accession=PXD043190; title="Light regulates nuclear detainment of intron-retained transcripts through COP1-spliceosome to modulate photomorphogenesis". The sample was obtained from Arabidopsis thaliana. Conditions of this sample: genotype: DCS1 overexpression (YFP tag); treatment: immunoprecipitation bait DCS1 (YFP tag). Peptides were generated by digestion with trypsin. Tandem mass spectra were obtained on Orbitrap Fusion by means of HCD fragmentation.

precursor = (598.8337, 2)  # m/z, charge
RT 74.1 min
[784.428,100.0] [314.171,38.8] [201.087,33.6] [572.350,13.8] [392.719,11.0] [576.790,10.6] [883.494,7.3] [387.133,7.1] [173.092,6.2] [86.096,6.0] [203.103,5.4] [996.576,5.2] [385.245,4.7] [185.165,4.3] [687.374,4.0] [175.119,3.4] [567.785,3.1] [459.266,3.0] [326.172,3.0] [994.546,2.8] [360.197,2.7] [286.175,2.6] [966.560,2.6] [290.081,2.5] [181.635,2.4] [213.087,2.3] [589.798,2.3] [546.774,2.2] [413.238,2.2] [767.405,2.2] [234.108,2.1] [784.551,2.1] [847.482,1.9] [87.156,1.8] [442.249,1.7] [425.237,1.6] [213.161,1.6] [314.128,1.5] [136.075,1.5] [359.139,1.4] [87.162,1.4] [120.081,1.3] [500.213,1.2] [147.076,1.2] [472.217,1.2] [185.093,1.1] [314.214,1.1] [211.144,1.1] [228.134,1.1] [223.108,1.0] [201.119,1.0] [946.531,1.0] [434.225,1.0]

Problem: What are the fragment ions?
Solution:
m/z 86.10: imm(L/I)
m/z 173.09: a2
m/z 175.12: y1
m/z 185.09: internal PD-CO
m/z 185.17: internal LV-CO
m/z 201.09: b2
m/z 213.09: internal PD
m/z 213.16: internal LV
m/z 286.18: a3
m/z 314.17: b3
m/z 326.17: internal PDI
m/z 360.20: y3
m/z 385.25: a4
m/z 392.72: y7++
m/z 413.24: b4
m/z 425.24: internal LVPD
m/z 442.25: y8++
m/z 459.27: y4
m/z 572.35: y5
m/z 687.37: y6
m/z 767.41: y7-NH3
m/z 784.43: y7
m/z 883.49: y8
m/z 996.58: y9

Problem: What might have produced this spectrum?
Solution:
#1 AELVPDIVGQR [firm, 99%]